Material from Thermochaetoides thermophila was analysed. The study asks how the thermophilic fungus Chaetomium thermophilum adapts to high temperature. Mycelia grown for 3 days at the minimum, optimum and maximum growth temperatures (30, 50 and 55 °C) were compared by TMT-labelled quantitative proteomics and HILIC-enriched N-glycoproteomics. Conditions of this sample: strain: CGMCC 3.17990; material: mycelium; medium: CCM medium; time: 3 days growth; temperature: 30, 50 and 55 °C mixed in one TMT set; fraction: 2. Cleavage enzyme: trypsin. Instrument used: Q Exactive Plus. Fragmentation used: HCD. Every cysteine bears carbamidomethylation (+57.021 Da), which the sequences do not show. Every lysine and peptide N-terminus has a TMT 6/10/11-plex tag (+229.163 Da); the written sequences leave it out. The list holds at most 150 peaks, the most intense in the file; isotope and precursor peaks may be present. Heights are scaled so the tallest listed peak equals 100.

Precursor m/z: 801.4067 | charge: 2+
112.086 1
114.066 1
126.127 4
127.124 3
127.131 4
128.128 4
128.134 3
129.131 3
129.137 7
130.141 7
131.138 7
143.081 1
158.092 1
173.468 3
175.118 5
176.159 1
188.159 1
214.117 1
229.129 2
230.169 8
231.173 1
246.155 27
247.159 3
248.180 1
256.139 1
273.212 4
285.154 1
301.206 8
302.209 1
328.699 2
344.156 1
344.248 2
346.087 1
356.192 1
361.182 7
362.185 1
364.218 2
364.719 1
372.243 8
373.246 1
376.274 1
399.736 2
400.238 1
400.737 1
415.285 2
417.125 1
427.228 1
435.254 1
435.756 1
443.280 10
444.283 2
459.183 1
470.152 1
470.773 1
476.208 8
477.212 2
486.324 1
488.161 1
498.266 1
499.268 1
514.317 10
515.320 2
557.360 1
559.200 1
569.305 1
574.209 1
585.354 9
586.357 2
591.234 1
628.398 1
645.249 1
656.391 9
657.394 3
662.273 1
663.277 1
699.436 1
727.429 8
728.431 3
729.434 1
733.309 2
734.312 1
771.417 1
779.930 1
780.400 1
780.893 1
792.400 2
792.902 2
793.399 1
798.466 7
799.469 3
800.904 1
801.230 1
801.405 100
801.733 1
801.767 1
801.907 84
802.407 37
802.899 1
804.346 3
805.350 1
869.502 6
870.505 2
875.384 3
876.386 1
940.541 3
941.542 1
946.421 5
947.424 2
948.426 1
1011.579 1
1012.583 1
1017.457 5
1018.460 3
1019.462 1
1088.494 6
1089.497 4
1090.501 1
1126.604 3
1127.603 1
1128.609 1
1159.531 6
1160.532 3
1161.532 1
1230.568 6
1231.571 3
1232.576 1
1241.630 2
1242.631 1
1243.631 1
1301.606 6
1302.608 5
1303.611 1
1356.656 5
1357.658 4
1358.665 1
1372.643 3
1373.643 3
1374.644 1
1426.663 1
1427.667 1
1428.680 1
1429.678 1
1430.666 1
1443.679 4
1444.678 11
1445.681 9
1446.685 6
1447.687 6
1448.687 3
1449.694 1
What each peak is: immonium R-NH3 (112.086) | tag reporter (126.127) | tag reporter (127.124) | tag reporter (127.131) | tag reporter (128.128) | tag reporter (128.134) | tag reporter (129.131) | tag reporter (129.137) | tag reporter (130.141) | tag reporter (131.138) | internal AA (143.081) | y1-NH3 (158.092) | y1 (175.118) | internal AAA (214.117) | y2-NH3 (229.129) | cleaved tag (230.169) | cleaved tag+i (231.173) | y2 (246.155) | y2+i (247.159) | a1 (273.212) | internal AAAA (285.154) | b1 (301.206) | b1+i (302.209) | y3-NH3 (344.156) | a2 (344.248) | internal DDD (346.087) | y3 (361.182) | y3+i (362.185) | b2 (372.243) | b2+i (373.246) | a3 (415.285) | internal ADDD (417.125) | b3 (443.280) | b3+i (444.283) | y4-NH3 (459.183) | y4 (476.208) | y4+i (477.212) | a4 (486.324) | b4 (514.317) | b4+i (515.320) | a5 (557.360) | y5-NH3 (574.209) | b5 (585.354) | b5+i (586.357) | y5 (591.234) | a6 (628.398) | y6-NH3 (645.249) | b6 (656.391) | b6+i (657.394) | y6 (662.273) | y6+i (663.277) | a7 (699.436) | b7 (727.429) | b7+i (728.431) | b7+2i (729.434) | y7 (733.309) | y7+i (734.312) | p-H2O^2 (792.400) | p-H2O^2+i (792.902) | p-H2O^2+2i (793.399) | b8 (798.466) | b8+i (799.469) | p^2 (801.405) | p^2+i (801.907) | p^2+2i (802.407) | y8 (804.346) | y8+i (805.350) | b9 (869.502) | b9+i (870.505) | y9 (875.384) | y9+i (876.386) | b10 (940.541) | b10+i (941.542) | y10 (946.421) | y10+i (947.424) | y10+2i (948.426) | b11 (1011.579) | b11+i (1012.583) | y11 (1017.457) | y11+i (1018.460) | y11+2i (1019.462) | y12 (1088.494) | y12+i (1089.497) | y12+2i (1090.501) | b12 (1126.604) | b12+i (1127.603) | b12+2i (1128.609) | y13 (1159.531) | y13+i (1160.532) | y13+2i (1161.532) | y14 (1230.568) | y14+i (1231.571) | y14+2i (1232.576) | b13 (1241.630) | b13+i (1242.631) | b13+2i (1243.631) | y15 (1301.606) | y15+i (1302.608) | y15+2i (1303.611) | b14 (1356.656) | b14+i (1357.658) | b14+2i (1358.665)
Best hit: AAAAAAAAAAADDDAR (firm, 99%)
Chemical formula: C62[13C]4H109N20[15N]O25
Calculated monoisotopic mass: 1600.8008 Da
Bonds covered: 15 of 15
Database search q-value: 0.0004
Protein: Putative transcription factor kapC (CTHT_0032650, G0S588)
Location: 327-342
Species: Chaetomium thermophilum
Precursor neutral mass: 1600.799 Da
Residues the ladder does not order: none